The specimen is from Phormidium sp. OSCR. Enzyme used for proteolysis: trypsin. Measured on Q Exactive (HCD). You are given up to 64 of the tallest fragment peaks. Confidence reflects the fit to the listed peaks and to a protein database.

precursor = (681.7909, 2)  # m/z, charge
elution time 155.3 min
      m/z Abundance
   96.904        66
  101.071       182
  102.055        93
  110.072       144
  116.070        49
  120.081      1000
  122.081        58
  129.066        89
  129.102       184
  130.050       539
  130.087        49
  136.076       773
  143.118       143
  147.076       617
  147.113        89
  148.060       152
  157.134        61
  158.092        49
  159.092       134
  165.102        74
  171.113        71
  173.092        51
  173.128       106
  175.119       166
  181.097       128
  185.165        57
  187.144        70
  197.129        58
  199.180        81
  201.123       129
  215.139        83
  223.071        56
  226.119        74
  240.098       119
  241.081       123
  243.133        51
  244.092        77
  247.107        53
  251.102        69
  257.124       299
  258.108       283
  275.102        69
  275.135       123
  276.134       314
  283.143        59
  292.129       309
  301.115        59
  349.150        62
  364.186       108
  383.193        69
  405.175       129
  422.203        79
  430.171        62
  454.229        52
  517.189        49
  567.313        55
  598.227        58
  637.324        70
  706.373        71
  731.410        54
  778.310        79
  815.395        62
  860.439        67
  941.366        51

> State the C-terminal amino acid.
Q, glutamine.

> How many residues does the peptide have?
The peptide is 10 residues long.

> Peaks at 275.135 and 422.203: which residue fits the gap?
The match is phenylalanine (F): gap 147.068, residue mass 147.068.

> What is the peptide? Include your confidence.
YQWDQGYFQQ
Chance of being right: 99%
Competing matches: none close

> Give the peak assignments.
imm F = 120.081; imm Y = 136.076; y1 = 147.076; y1-NH3 = 130.050; int FQ = 276.134; b2 = 292.129; y2-H2O = 257.124; y2-NH3 = 258.108; imm Q = 101.071; imm W = 159.092; y3-NH3 = 405.175; y2 = 275.135; y1-H2O = 129.066; y3 = 422.203; b6 = 778.310; int DQ = 244.092; b2-NH3 = 275.102; int QGY = 349.150; int QWD = 430.171; int DQG = 301.115